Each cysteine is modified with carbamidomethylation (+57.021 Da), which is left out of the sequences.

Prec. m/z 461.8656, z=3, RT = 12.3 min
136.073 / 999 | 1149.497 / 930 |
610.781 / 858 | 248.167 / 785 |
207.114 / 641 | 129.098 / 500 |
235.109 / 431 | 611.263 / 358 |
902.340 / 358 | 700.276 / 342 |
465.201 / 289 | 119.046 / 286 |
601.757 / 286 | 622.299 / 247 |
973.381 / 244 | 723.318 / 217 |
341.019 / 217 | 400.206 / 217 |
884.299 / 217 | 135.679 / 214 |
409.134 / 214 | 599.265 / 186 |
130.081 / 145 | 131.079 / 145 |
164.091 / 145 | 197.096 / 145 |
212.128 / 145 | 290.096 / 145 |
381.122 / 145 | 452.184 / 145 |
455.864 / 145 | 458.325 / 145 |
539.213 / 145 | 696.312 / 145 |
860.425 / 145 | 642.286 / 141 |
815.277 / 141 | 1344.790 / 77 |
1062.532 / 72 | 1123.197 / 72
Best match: YASDSHTCVDTK
ID confidence: 0.99
Modifications: only the fixed ones; Calculated mass: 1382.5772 Da; Intensity explained: 54%; Bond coverage: 6 of 11; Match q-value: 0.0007; Measured neutral mass: 1382.575 Da
Marked peaks: 248.17 = y2; 622.30 = y5; 723.32 = y6; 860.43 = y7; 1149.50 = y10; 610.78 = y11^2+; 235.11 = b2; 130.08 = y1-NH3; 465.20 = y8-H2O^2+; 601.76 = y11-H2O^2+; 207.11 = a2; 455.86 = precursor-H2O^3+; 136.07 = imm Y

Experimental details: Digest: trypsin.